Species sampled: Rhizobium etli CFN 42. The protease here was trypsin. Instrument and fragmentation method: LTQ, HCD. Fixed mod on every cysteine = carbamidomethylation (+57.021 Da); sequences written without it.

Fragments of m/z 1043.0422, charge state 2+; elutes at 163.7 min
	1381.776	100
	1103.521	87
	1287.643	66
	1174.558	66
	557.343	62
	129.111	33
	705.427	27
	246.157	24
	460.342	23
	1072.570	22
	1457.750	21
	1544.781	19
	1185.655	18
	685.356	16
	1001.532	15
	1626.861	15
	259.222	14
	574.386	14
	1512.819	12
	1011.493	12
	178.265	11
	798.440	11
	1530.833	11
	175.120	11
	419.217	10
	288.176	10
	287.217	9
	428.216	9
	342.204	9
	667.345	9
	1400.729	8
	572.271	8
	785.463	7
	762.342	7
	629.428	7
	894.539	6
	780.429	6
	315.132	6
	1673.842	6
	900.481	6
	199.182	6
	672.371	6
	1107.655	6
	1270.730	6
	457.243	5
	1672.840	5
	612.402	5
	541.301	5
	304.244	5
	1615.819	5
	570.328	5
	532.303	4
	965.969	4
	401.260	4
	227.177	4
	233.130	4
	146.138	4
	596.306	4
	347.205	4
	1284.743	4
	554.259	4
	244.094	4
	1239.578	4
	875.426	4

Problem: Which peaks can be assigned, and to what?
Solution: y10+ (1103.521) | y12+ (1287.643) | y11+ (1174.558) | y2+ (246.157) | y14+ (1457.750) | y15+ (1544.781) | b8+ (685.356) | b9+ (798.440) | y1+ (175.120) | b3+ (342.204) | b8-H2O+ (667.345) | y13+ (1400.729) | y7+ (762.342) | b9-H2O+ (780.429) | DAGA internal (315.132) | y17+ 13C (1673.842) | a2+ (199.182) | y17+ (1672.840) | b6+ (541.301) | y16+ (1615.819) | b2+ (227.177) | DAG internal (244.094) | y8+ (875.426)

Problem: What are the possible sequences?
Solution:
  LLDAGASGIIAPMINSAEDAR - 0.99